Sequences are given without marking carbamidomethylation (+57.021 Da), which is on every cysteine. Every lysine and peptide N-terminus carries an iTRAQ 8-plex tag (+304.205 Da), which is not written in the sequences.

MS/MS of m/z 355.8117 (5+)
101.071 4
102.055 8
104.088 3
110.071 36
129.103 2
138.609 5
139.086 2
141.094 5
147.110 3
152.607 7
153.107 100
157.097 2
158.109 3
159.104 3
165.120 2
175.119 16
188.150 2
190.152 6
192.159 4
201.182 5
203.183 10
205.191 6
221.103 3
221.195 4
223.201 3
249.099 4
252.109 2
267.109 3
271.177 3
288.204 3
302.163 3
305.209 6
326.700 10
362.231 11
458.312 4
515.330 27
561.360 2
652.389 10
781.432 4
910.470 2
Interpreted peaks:
175.119,y1 +R
288.204,y2 +I
458.312,y4 +GL
515.330,y5 +G
652.389,y6 +H
326.700,y6++
781.432,y7 +E
910.470,y8 +E
362.231,b1 +G
271.177,y2-NH3
252.109,HGG internal
102.055,imm(E)
110.071,imm(H)
Best match: GAKEEHGGLIR (confidence 0.99)
Mods: only the fixed ones
Formula: C63[13C]14H131N23[15N]2O22
Theoretical neutral mass: 1774.0311 Da
Mass error: -5.0 ppm
Precursor neutral mass: 1774.022 Da
Stretches of unproven order: A2-K3, G8-L9

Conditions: The biological source of the sample is Capra hircus. Recorded for this sample: strain: Anhui white goat; material: ovary; itraq mix: prepubertal and pubertal ovaries. Cleaved with trypsin. The instrument used was Q Exactive HF.